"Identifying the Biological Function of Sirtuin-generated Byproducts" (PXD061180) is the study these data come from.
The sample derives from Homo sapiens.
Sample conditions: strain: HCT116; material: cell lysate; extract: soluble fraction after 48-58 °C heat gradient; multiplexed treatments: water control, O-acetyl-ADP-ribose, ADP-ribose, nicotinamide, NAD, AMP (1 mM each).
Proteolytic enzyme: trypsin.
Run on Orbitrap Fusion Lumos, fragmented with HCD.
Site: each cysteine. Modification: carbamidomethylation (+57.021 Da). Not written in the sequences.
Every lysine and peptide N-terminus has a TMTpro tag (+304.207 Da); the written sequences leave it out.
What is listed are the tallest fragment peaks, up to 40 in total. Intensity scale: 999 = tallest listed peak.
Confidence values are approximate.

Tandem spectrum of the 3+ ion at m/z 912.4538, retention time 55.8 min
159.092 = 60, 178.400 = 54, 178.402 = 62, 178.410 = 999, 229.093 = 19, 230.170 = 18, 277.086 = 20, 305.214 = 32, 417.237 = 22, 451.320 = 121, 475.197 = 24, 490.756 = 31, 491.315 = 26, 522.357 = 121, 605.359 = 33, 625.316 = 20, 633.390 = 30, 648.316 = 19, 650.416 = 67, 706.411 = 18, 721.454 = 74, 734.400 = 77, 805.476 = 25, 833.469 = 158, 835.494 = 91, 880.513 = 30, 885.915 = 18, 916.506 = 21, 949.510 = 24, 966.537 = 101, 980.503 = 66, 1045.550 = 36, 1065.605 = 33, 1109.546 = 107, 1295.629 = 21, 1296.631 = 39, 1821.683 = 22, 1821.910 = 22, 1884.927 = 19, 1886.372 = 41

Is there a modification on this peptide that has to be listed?
Yes, it carries oxidation on M6 and oxidation on M9.

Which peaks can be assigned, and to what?
159.092	imm(W)
229.093	int. NN
277.086	int. M[Oxidation]E
305.214	whole tag
451.320	y1
475.197	int. M[Oxidation]NNV
491.315	b2
522.357	y2
605.359	b3
633.390	y3-NH3
650.416	y3
706.411	a4
721.454	y4
734.400	b4
805.476	a5
833.469	b5
835.494	y5
916.506	b6-CH4SO
949.510	y6-NH3
966.537	y6
980.503	b6
1045.550	b7-CH4SO
1065.605	y7
1109.546	b7
1295.629	b8

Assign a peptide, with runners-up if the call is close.
SVNEVM[Oxidation]EWM[Oxidation]NNVMNAQAK (confident)

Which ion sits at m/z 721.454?
m/z: 721.454 | Ion: y4 | Description: the last 4 residues (AQAK), charge 1+

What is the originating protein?
Heat shock protein 105 kDa (HSPH1, Q92598), residues 754 to 771.